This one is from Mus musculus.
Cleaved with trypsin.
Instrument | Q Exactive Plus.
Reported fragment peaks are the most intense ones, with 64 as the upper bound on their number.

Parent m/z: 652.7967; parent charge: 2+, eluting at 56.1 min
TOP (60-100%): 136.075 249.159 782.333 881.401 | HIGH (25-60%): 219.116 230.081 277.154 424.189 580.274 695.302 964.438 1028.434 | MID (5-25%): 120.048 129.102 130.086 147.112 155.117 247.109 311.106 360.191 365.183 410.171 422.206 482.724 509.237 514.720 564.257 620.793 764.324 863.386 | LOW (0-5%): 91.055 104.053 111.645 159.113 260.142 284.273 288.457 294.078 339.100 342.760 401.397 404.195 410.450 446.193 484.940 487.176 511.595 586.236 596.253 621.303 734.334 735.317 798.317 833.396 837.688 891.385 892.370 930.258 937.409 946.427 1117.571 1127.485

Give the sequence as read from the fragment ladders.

Precursor: m/z 652.7967; charge: 2+; neutral mass: 1303.579 Da.

Starting from water plus a proton (19.018), the y series reads from the C-terminus:
y1 147.112: +128.094 = K
y3 365.183: +218.071 = a gap that may be A + M(+15.99), or M + S (this step gives no order)
y4 422.206: +57.023 = G
y5 509.237: +87.031 = S
y6 580.274: +71.037 = A
y7 695.302: +115.028 = D
y8 782.333: +87.031 = S
y9 881.401: +99.068 = V
y10 1028.434: +147.033 = M(+15.99)
From the final y ion to the full peptide (MH+): 276.15 = a gap that may be L/I + Y (this step gives no order)

b series, read from the N-terminus, starting from a proton (1.007):
b2 277.154: +276.147 = a gap that may be L/I + Y (this step gives no order)
b3 424.189: +147.035 = M(+15.99)

Reading, N- to C-terminus: {276.147}M(ox)VSDASG{218.071}K (unresolved stretches are given as masses).

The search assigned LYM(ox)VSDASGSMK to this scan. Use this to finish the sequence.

LY accounts for the 276.147 gap (calc. 276.147).
SM accounts for the 218.071 gap (calc. 218.073).
The whole peptide comes to 1303.579 Da, against 1303.579 measured.

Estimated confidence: confident, 99%
Peaks accounted for:
y8 782.333
a2 249.159
imm. Y 136.075
y9 881.401
y10-CH4SO 964.438
b2 277.154
y10 1028.434
internal M(ox)V-CO 219.116
b3 424.189
y6 580.274
y7 695.302
y5 509.237
internal YM(ox) 311.106
y4 422.206
internal M(ox)V 247.109
y1 147.112
y10-CH4SO++ 482.724
b3-CH4SO 360.191
y11-CH4SO++ 564.257
y3 365.183
y8-H2O 764.324
precursor-CH4SO++ 620.793
y1-H2O 129.102
y9-H2O 863.386
y10++ 514.720
internal YM(ox)V 410.171
y1-NH3 130.086
y2-H2O 260.142
y11++ 596.253
imm. M 104.053
y4-H2O 404.195